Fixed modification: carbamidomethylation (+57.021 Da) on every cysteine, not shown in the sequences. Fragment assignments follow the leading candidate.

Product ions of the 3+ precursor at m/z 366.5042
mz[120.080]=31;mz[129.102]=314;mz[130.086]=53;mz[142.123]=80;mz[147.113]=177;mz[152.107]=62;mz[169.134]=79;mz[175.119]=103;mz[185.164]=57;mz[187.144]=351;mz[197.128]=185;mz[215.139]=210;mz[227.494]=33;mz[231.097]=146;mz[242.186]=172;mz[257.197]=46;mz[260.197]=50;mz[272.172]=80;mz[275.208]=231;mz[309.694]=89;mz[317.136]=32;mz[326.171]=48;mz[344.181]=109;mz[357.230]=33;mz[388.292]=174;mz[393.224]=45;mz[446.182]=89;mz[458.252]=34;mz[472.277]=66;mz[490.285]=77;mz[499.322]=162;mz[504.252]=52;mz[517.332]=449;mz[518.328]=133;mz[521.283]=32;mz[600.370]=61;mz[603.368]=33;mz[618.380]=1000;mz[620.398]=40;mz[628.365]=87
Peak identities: y1 (175.119); b3 (446.182); y4-NH3 (504.252); y3 (393.224); b2 (317.136); y4 (521.283); F immonium (120.080)
Top candidate: RCEMQAFR [90%]
Calculated mass: 1096.4906 Da
Backbone bonds with an ion: 5 of 7
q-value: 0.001

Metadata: The sample was prepared from Bos taurus. The sample: strain: Holstein; material: rumen epithelium. The digesting enzyme was trypsin. Instrument used: Q Exactive HF. Fragmentation used: HCD.